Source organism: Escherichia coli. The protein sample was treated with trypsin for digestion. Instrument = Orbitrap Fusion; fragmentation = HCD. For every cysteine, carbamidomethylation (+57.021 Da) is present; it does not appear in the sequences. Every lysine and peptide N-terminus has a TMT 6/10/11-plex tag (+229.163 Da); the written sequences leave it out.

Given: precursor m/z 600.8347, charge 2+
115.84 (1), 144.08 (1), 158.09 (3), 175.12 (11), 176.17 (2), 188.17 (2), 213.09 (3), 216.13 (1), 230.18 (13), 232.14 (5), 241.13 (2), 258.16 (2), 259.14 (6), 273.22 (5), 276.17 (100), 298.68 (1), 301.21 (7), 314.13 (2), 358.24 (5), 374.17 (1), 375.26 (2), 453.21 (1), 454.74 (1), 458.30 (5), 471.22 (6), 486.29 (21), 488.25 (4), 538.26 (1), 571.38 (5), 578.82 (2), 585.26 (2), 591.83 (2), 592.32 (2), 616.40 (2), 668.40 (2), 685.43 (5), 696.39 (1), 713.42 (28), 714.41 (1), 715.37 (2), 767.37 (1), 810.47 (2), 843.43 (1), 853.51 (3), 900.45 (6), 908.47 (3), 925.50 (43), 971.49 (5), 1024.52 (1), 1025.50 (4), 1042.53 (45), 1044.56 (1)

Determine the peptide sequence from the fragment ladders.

With m/z 600.8347 and charge 2+, the precursor has a neutral mass of 1199.655 Da.

Beginning at water plus a proton (19.018), read the y ions from the C-terminus:
y1 175.12: +156.10 = R
y2 276.17: +101.05 = T
y4 488.25: +212.08 = a gap that may be D + P (this step gives no order)
y6 715.37: +227.12 = a gap that may be A + R, or L/I + N, or Q + V (this step gives no order)
y7 843.43: +128.06 = Q
y8 900.45: +57.02 = G
From: last y ion; to: whole peptide (MH+); difference: 300.21 = A with the terminal +229.16

From a start of one proton (1.007), the b ions read from the N-terminal end:
b ion 713.42: +712.41 = a stretch of undetermined residues
b ion 810.47: +97.05 = P
b ion 925.50: +115.03 = D
From the end of the b ladder to the whole peptide (MH+, less water): 257.15 = a gap that may be R + T (this step gives no order)

Together the steps give AGQ(227.12 Da)PDTR, with each open stretch written as its mass.

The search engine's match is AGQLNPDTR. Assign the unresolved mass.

- LN: calculated 227.127, observed 227.12
Its calculated mass is 1199.646 Da, and the precursor gives 1199.655.

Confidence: very strong
Peak annotations: 175.12 = y_1, 276.17 = y_2, 488.25 = y_4, 715.37 = y_6, 843.43 = y_7, 900.45 = y_8, 713.42 = b_5, 810.47 = b_6, 925.50 = b_7, 158.09 = y_1-NH3, 258.16 = y_2-H2O, 259.14 = y_2-NH3, 374.17 = y_3-NH3, 471.22 = y_4-NH3, 585.26 = y_5-NH3, 696.39 = b_5-NH3, 908.47 = b_7-NH3, 591.83 = p-H2O^2, 592.32 = p-NH3^2, 213.09 = internal PD, 314.13 = internal PDT